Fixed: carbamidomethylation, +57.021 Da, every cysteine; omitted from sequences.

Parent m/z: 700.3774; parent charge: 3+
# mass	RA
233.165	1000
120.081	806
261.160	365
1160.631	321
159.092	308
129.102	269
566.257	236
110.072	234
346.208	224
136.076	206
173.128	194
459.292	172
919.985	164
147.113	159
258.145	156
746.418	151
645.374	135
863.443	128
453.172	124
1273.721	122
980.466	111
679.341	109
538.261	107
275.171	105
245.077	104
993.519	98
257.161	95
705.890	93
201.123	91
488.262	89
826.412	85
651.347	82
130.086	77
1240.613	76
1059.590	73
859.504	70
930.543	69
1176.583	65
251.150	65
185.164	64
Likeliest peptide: IFIDEAHITEALTWLAQK (secure, 99%)
Modified residues: none | Intensity explained: 81% | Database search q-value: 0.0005 | Protein's organism: Bos taurus | Measured neutral mass: 2098.110 Da | Order not shown by the fragments: D4-A6
Explained peaks:
110.072 imm(H)
120.081 imm(F)
129.102 y1-H2O
130.086 y1-NH3
147.113 y1
159.092 imm(W)
233.165 a2
245.077 int(DE)
251.150 int(HI)
257.161 y2-H2O
258.145 y2-NH3
261.160 b2
275.171 y2
346.208 y3
453.172 int(DEAH)
459.292 y4
645.374 y5
705.890 y12 2+
746.418 y6
826.412 b7
859.504 y7
863.443 y15 2+
919.985 y16 2+
930.543 y8
993.519 y17 2+
1059.590 y9
1160.631 y10
1240.613 b11
1273.721 y11

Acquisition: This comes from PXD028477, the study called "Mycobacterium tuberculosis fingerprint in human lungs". The study's record names Homo sapiens and Mycobacterium tuberculosis H37Rv. Recorded for this sample: material: exhaled breath condensate; extract: total protein, trypsin digest. Proteolytic enzyme: trypsin. Measurements were performed with Q Exactive HF-X as the instrument.